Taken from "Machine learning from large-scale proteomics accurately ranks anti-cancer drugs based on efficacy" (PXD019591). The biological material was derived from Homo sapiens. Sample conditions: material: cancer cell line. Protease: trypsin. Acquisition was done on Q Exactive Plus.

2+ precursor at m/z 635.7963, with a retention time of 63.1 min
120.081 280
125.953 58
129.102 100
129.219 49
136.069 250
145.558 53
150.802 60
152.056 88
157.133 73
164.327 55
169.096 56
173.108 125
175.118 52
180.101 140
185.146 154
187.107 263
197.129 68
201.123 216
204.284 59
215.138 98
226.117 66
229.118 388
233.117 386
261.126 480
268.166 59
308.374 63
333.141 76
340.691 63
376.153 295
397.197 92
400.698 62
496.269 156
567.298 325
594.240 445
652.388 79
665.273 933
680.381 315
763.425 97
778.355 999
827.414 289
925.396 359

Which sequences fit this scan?
#1 RGS[+79.9663]NVALM[+15.9949]LDV (confidence 99%)

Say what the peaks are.
internal LD-28	201.123
internal LD	229.118
y(2)	233.117
internal LM[+15.9949]	261.126
b(6)(2+)	333.141
b(7)-98(2+)	340.691
internal M[+15.9949]LD	376.153
b(4)-98	397.197
b(5)-98	496.269
b(6)-98	567.298
b(5)	594.240
b(6)	665.273
b(7)-98	680.381
b(7)	778.355
b(8)-98	827.414
b(8)	925.396